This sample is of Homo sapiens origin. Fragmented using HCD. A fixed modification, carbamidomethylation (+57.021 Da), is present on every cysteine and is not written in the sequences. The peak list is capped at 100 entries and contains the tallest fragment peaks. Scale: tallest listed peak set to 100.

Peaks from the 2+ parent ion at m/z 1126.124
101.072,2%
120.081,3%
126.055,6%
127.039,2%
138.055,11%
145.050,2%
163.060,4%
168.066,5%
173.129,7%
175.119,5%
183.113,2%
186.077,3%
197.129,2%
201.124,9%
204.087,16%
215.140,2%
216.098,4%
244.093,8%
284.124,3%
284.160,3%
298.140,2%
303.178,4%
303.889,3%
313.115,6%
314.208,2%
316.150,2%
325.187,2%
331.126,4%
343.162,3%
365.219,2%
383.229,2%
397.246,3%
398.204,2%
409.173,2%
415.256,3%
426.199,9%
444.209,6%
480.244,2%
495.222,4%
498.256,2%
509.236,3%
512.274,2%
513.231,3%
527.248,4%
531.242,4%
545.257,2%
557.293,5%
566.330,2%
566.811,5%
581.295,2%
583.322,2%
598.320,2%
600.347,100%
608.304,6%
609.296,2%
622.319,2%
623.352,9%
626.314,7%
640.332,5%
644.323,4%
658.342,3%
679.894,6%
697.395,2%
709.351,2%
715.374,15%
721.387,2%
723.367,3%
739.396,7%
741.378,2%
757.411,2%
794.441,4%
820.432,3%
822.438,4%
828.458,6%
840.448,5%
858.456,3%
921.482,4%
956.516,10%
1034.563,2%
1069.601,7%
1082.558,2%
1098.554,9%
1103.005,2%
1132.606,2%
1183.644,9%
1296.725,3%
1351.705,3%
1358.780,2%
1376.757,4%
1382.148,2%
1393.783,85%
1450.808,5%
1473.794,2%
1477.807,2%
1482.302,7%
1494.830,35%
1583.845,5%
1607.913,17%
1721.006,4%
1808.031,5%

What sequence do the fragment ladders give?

Precursor neutral mass is 2250.233 Da (m/z 1126.124, charge state 2+).

Start at 19.018 (water plus a proton) and follow the y series from the C-terminus:
y1 175.119: +156.101 = R
y2 303.178: +128.059 = Q
y(n) 600.347: +297.169 = a gap that this step does not resolve
y(n) 715.374: +115.027 = D
y(n) 828.458: +113.084 = L/I
y(n) 956.516: +128.058 = Q
y(n) 1069.601: +113.085 = L/I
y(n) 1183.644: +114.043 = N
y(n) 1296.725: +113.081 = L/I
y(n) 1393.783: +97.058 = P
y(n) 1494.830: +101.047 = T
y(n) 1607.913: +113.083 = L/I
y(n) 1721.006: +113.093 = L/I
y(n) 1808.031: +87.025 = S
Subtracting the last y ion from MH+: 443.21 = a gap that this step does not resolve

b ladder, read from the N-terminal end, beginning with a proton (1.007):
b2 201.124: +200.117 = a mass that would fit L/I + S, or T + V
b3 316.150: +115.026 = a mass that would fit D
b4 444.209: +128.059 = Q
b5 531.242: +87.033 = S
b6 644.323: +113.081 = L/I
b7 757.411: +113.088 = L/I
b8 858.456: +101.045 = T

Combined: [200.117][115.026]QSLLTPLNLQLD[297.169]QR. These steps give only the mass of each gap. L = Leu or Ile.

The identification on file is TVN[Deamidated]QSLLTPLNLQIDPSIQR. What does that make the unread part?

TV weighs 200.116, for the gap of 200.117.
N[Deamidated] weighs 115.027, for the gap of 115.026.
PSI weighs 297.169, for the gap of 297.169.
Its calculated mass is 2250.222 Da, and the precursor gives 2250.233.

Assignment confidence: strong, 95%
Assigned peaks: 101.072 (Q immonium); 173.129 (a2); 175.119 (y1); 183.113 (b2-H2O); 197.129 (internal LT-H2O); 201.124 (b2); 215.140 (internal LT); 216.098 (internal QS); 244.093 (internal N[Deamidated]Q); 298.140 (b3-H2O); 303.178 (y2); 313.115 (internal N[Deamidated]QS-H2O); 314.208 (internal SLL); 316.150 (b3); 325.187 (internal PLN); 331.126 (internal N[Deamidated]QS); 343.162 (internal VN[Deamidated]Q); 415.256 (internal SLLT); 426.199 (b4-H2O); 444.209 (b4); 513.231 (b5-H2O); 531.242 (b5); 566.330 (internal PLNLQ); 583.322 (y5-NH3); 600.347 (y5); 626.314 (b6-H2O); 644.323 (b6); 697.395 (y12 2+); 715.374 (y6); 739.396 (b7-H2O); 757.411 (b7); 828.458 (y7); 840.448 (b8-H2O); 858.456 (b8); 956.516 (y8); 1069.601 (y9); 1183.644 (y10); 1296.725 (y11); 1376.757 (y12-NH3); 1393.783 (y12); 1477.807 (y13-NH3); 1494.830 (y13); 1607.913 (y14); 1721.006 (y15); 1808.031 (y16)